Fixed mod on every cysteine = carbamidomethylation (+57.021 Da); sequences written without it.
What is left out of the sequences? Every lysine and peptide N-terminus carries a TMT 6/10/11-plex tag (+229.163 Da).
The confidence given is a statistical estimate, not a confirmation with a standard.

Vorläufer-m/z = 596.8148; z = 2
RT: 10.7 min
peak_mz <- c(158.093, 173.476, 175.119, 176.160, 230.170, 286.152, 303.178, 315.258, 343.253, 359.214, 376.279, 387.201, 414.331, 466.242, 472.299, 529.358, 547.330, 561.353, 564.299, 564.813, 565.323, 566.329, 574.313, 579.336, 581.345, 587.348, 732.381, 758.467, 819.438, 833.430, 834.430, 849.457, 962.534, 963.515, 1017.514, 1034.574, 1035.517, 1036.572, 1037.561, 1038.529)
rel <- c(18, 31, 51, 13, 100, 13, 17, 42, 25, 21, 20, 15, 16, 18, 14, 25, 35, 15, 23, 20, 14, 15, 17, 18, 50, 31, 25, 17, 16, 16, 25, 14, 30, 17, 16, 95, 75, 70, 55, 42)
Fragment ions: 175.119 = y1 +R | 359.214 = b1 +E | 472.299 = b2 +I | 732.381 = b4 +ME | 833.430 = b5 +T | 158.093 = y1-NH3 | 230.170 = tag ion
Proposed peptide: EIMETNAR [0.90]
Theoretical neutral mass: 1191.6121 Da
Share of listed intensity explained: 20%
Cleavages seen: 5 of 7
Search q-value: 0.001
Protein match: Coatomer subunit beta (CHLRE_04g217921v5, A0A2K3DTG4)

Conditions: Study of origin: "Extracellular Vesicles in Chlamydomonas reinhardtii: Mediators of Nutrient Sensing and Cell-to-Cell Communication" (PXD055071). Biological source: Chlamydomonas reinhardtii. Sample details: material: extracellular vesicles from culture medium. The digest was prepared with trypsin. Peptides were fragmented with HCD and the spectra were recorded on Orbitrap Fusion.